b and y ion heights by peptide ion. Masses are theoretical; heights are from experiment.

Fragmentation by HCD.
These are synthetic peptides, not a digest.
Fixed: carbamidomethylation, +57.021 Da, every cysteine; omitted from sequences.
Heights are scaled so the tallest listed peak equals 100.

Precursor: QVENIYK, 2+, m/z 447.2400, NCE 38
147.113 82 = y1
228.134 14 = b2
310.176 100 = y2
357.177 23 = b3
423.260 14 = y3
537.303 16 = y4
666.346 21 = y5
765.414 3 = y6

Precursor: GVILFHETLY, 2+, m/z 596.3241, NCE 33
157.097 20 = b2
182.081 100 = y1
270.181 34 = b3
295.165 16 = y2
383.265 7 = b4
396.213 1 = y3
449.245 1 = b8(2+)
525.255 1 = y4
530.334 3 = b5
662.314 15 = y5
667.393 12 = b6
796.435 19 = b7
809.383 13 = y6
897.483 41 = b8
922.467 15 = y7
1010.567 11 = b9
1035.551 12 = y8

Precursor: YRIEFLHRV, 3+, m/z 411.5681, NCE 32
118.086 1 = y1
206.127 20 = y3(2+)
262.669 5 = y4(2+)
274.187 13 = y2
281.653 6 = b4(2+)
320.172 25 = b2
336.203 1 = y5(2+)
411.246 100 = y3
433.256 13 = b3
524.330 35 = y4
535.317 9 = y8(2+)
562.298 84 = b4
671.399 11 = y5
709.367 35 = b5
800.441 3 = y6
822.451 3 = b6

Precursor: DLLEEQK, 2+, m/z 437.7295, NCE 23
147.113 6 = y1
229.118 34 = b2
275.171 4 = y2
323.674 9 = y5(2+)
342.202 5 = b3
380.216 3 = y6(2+)
404.214 7 = y3
471.245 2 = b4
533.257 39 = y4
600.288 2 = b5
646.341 100 = y5
728.346 1 = b6
759.425 2 = y6

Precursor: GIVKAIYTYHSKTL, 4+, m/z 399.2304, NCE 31
132.102 53 = y1
171.113 56 = b2
233.150 44 = y2
270.181 10 = b3
293.171 35 = y5(2+)
338.175 7 = y8(3+)
361.245 15 = y3
374.703 23 = y6(2+)
398.276 10 = b4
425.227 36 = y7(2+)
442.247 64 = y11(3+)
448.277 46 = y4
469.313 50 = b5
475.270 29 = y12(3+)
506.759 100 = y8(2+)
563.301 29 = y9(2+)
582.397 15 = b6
585.336 76 = y5
598.819 67 = y10(2+)
662.867 39 = y11(2+)
748.399 33 = y6
849.446 51 = y7
1012.510 76 = y8

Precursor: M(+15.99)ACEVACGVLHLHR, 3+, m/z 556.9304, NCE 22
175.119 4 = y1
219.080 15 = b2
281.664 3 = y4(2+)
312.178 3 = y2
338.206 3 = y5(2+)
379.110 8 = b3
416.251 4 = y7(2+)
425.262 3 = y3
496.266 7 = y8(2+)
508.153 5 = b4
531.785 41 = y9(2+)
562.321 6 = y4
581.319 22 = y10(2+)
607.221 4 = b5
622.765 3 = b11(2+)
645.840 36 = y11(2+)
675.405 4 = y5
725.856 100 = y12(2+)
747.836 4 = b13(2+)
761.374 23 = y13(2+)
831.495 1 = y7

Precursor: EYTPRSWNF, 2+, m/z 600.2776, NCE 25
166.086 41 = y1
280.129 17 = y2
293.113 25 = b2
394.161 8 = b3
403.701 11 = y6(2+)
454.225 5 = y7(2+)
517.738 5 = b8(2+)
647.315 2 = b5
709.342 5 = y5
806.394 100 = y6
907.442 59 = y7
920.426 11 = b7
1034.469 15 = b8
1070.505 3 = y8

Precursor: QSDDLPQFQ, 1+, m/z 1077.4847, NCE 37
147.076 75 = y1
216.098 14 = b2
294.145 100 = y2
331.125 8 = b3
422.203 11 = y3
446.152 29 = b4
519.256 64 = y4
559.236 9 = b5

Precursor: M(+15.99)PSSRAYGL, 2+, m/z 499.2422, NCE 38
132.102 40 = y1
189.123 42 = y2
245.095 11 = b2
288.134 2 = b5(2+)
323.652 1 = b6(2+)
352.187 4 = y3
405.184 2 = b7(2+)
423.224 1 = y4
425.725 16 = y8(2+)
575.261 5 = b5
579.325 8 = y5
646.298 4 = b6
666.357 42 = y6
753.389 100 = y7
809.361 2 = b7
850.442 100 = y8
866.383 2 = b8

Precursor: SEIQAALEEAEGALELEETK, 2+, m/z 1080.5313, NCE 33
147.113 16 = y1
217.082 84 = b2
248.160 34 = y2
330.166 45 = b3
377.203 32 = y3
458.225 24 = b4
506.246 55 = y4
529.262 51 = b5
595.301 6 = y11(2+)
600.299 65 = b6
619.330 73 = y5
713.383 24 = b7
748.372 59 = y6
861.456 44 = y7
932.494 20 = y8
971.468 16 = b9
972.494 7 = y18(2+)
989.515 100 = y9
1118.558 53 = y10
1171.548 5 = b11
1189.595 72 = y11
1318.637 63 = y12
1447.680 77 = y13
1560.764 41 = y14
1631.801 25 = y15
1702.838 18 = y16

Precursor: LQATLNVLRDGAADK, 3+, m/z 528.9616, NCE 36
147.113 100 = y1
242.150 84 = b2
262.140 68 = y2
313.187 10 = b3
333.177 25 = y3
404.214 11 = y4
423.227 11 = y8(2+)
461.235 53 = y5
472.762 17 = y9(2+)
529.783 45 = y10(2+)
576.262 29 = y6
586.325 39 = y11(2+)
636.849 43 = y12(2+)
672.367 80 = y13(2+)
732.363 25 = y7
736.397 6 = y14(2+)
845.448 38 = y8
944.516 30 = y9
1058.559 40 = y10
1171.643 13 = y11

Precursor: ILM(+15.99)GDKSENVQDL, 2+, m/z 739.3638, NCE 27
132.102 29 = y1
227.175 68 = b2
247.129 66 = y2
374.211 39 = b3
375.187 67 = y3
431.232 3 = b4
445.718 3 = b8(2+)
474.256 7 = y4
502.740 42 = b9(2+)
546.259 10 = b5
552.274 43 = b10(2+)
588.299 4 = y5
616.303 31 = b11(2+)
626.280 5 = y11(2+)
673.816 55 = b12(2+)
682.822 8 = y12(2+)
717.341 2 = y6
761.386 6 = b7
890.429 21 = b8
932.468 7 = y8
1004.472 63 = b9
1047.495 3 = y9
1103.540 100 = b10
1104.517 67 = y10
1231.599 25 = b11
1251.552 35 = y11
1346.626 7 = b12
1364.636 3 = y12